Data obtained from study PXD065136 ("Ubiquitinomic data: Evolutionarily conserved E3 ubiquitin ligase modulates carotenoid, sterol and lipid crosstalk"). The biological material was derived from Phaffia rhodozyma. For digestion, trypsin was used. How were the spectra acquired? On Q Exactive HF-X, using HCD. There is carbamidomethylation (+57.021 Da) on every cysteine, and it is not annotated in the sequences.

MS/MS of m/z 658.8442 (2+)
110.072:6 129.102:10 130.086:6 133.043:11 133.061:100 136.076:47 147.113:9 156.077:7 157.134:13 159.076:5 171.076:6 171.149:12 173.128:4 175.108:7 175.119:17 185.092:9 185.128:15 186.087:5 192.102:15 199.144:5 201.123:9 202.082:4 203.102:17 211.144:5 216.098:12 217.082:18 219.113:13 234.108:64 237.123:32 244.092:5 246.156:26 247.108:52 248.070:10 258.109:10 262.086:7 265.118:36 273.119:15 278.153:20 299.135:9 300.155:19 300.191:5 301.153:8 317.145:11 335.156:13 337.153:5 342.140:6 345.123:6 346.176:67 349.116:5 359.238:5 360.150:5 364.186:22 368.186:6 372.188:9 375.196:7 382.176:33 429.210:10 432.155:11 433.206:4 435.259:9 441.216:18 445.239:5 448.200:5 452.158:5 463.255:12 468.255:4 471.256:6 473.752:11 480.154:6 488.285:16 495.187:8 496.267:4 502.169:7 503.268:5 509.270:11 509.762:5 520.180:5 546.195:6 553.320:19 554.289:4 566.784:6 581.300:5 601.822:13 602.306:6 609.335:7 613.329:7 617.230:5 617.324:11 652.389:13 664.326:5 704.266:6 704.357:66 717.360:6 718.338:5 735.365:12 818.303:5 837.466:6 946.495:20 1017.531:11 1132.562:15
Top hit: LADAK[GG]SELEAR
Est. probability: 0.99
PTMs: a diglycine remnant of ubiquitin on K5
Molecular formula: C54H93N17O21
Calculated mass: 1315.6732 Da
Mass error: +0.5 ppm
Share of listed intensity explained: 23%
Protein match: Kelch repeat-containing proteins (A0A0F7SWA7)
Position in protein: 1057-1067
Organism: Phaffia rhodozyma
Residues whose order the peaks leave open: none
Assignments:
- a2, 157.13
- y1, 175.12
- b2, 185.13
- y2, 246.16
- internal-ADA, 258.11
- b3, 300.16
- y3, 375.20
- internal-DAK[GG], 429.21
- y4-NH3, 471.26
- y7²⁺, 473.75
- y4, 488.29
- y8²⁺, 509.27
- y9²⁺, 566.78
- y10²⁺, 602.31
- b5, 613.33
- y5, 617.32
- y6, 704.36
- y7, 946.50
- y8, 1017.53
- y9, 1132.56